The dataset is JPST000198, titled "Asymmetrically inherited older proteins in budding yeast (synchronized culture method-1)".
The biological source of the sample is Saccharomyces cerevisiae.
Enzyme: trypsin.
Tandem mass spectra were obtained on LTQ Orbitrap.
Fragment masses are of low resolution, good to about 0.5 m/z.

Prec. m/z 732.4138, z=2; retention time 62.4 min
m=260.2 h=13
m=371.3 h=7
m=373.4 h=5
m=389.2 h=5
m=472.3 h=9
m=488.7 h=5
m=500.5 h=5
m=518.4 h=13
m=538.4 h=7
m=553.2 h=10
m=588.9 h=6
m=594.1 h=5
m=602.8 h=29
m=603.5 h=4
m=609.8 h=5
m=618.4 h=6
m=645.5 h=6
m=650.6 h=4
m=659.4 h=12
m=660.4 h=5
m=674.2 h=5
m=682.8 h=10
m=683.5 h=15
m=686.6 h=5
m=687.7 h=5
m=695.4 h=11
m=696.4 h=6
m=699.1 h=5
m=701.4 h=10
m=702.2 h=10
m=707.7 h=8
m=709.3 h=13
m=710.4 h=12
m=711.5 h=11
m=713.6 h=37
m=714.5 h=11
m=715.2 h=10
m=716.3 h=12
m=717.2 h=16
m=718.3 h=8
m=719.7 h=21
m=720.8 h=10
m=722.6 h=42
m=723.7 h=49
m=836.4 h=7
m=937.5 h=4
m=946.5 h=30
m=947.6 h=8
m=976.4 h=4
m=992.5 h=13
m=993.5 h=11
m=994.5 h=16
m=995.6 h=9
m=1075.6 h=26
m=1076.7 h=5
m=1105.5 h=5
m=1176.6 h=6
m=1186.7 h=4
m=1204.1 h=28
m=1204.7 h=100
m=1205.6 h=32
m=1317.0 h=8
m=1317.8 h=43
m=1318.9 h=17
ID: not identified
Measured neutral mass: 1462.813 Da